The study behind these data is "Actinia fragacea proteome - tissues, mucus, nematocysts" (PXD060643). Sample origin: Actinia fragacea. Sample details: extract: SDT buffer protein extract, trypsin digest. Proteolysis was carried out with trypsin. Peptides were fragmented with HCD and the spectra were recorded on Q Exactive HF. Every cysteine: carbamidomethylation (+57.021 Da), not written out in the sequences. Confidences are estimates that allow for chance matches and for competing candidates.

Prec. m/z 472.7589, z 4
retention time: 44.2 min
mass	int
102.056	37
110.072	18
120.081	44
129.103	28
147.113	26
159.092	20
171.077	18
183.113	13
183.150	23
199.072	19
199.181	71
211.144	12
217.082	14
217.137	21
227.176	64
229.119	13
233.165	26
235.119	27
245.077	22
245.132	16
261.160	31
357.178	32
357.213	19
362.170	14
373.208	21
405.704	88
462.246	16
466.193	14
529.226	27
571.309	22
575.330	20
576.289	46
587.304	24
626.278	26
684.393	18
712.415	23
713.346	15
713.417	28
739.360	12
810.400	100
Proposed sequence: IGNEDPILLIPHHYTR
Probability correct: 90%
Not ruled out: -
Modifications: none
Elemental formula: C86H134N24O24
Calculated monoisotopic mass: 1887.0003 Da
Precursor mass error: +3.3 ppm
Matched intensity: 39%
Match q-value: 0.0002
Stretches of unproven order: I1-D5, H13-R16
Identified fragments:
y4+: 576.289
y5+: 713.346
y5++: 357.178
y6+: 810.400
y6++: 405.704
y7++: 462.246
y9++: 575.330
b5+: 529.226
b6+: 626.278
b7+: 739.360
immonium E: 102.056
immonium H: 110.072